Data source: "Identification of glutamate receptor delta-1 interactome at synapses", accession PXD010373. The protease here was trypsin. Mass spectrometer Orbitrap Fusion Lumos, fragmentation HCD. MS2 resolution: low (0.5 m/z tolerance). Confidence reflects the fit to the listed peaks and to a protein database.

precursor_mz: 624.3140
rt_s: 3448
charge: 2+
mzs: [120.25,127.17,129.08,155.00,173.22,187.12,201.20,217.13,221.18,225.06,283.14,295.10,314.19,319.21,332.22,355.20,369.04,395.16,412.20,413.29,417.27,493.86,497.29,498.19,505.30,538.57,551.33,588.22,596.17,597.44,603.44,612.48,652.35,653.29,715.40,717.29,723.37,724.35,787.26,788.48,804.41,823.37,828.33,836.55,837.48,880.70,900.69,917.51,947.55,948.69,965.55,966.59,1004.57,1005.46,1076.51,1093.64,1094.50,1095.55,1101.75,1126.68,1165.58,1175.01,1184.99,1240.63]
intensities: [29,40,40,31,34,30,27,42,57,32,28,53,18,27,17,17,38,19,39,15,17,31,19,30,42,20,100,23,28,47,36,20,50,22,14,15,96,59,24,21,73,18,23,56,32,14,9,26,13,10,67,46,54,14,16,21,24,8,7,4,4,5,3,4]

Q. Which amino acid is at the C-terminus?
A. It is arginine (R).

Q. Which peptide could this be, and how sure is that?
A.
- GPQEIAFWGSR [99%]

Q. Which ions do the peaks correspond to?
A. 120.25 immonium F, 127.17 a2, 155.00 b2, 283.14 b3, 319.21 y3, 395.16 b4-NH3, 412.20 b4, 413.29 b4+i, 497.29 a5, 505.30 y4, 596.17 y10²⁺ or b6, 652.35 y5, 653.29 y5+i, 715.40 a7, 723.37 y6, 836.55 y7, 837.48 y7+i, 947.55 y8-H2O, 965.55 y8, 966.59 y8+i, 1076.51 y9-NH3, 1093.64 y9